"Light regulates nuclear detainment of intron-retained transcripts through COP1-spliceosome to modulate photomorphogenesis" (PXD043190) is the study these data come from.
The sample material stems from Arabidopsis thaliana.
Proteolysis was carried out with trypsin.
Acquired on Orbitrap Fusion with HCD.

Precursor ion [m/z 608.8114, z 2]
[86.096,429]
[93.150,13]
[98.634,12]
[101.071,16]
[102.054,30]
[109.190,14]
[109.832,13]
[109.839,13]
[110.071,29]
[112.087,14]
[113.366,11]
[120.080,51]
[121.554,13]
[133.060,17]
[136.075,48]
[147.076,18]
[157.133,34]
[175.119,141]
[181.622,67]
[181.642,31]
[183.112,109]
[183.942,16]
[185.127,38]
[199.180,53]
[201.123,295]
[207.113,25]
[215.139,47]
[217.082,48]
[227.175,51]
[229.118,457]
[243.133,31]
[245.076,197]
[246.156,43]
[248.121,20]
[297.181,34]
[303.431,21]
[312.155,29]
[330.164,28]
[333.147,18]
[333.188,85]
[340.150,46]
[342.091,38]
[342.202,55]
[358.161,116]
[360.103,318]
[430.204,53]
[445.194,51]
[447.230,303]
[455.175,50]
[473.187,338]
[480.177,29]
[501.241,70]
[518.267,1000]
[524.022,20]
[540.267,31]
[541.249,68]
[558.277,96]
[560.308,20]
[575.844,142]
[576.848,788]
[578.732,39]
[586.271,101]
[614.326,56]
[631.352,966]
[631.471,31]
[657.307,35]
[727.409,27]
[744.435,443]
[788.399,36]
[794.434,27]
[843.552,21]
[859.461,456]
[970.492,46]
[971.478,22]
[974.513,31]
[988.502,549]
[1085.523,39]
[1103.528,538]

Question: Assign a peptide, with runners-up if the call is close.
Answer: IDEDLLANSAR (0.99)

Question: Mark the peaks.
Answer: 86.096 L/I immonium | 102.054 E immonium | 112.087 R-NH3 immonium | 157.133 int. LA-CO | 175.119 y1 | 185.127 int. LA | 199.180 int. LL-CO | 201.123 a2 | 217.082 int. DE-CO | 227.175 int. LL | 229.118 b2 | 245.076 int. DE | 246.156 y2 | 330.164 a3 | 333.188 y3 | 340.150 b3-H2O | 342.091 int. DED-H2O | 342.202 int. DLL | 358.161 b3 | 360.103 int. DED | 430.204 y4-NH3 | 445.194 a4 | 447.230 y4 | 455.175 b4-H2O | 473.187 b4 | 501.241 y5-NH3 | 518.267 y5 | 558.277 a5 | 586.271 b5 | 614.326 y6-NH3 | 631.352 y6 | 727.409 y7-NH3 | 744.435 y7 | 859.461 y8 | 970.492 y9-H2O | 988.502 y9 | 1085.523 y10-H2O | 1103.528 y10

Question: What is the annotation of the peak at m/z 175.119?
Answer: Peak at m/z 175.119, assigned y1: the last residue (R), charge 1+.

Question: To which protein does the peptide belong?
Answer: Phosphatidylserine decarboxylase proenzyme 3 (PSD3, A4GNA8), residues 599 to 609; the same sequence is also encoded elsewhere (other genes: 2).

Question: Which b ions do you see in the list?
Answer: b2, b3, b4 and b5.

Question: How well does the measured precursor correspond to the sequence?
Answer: Theory gives m/z 608.8120; the error is then -1.1 ppm.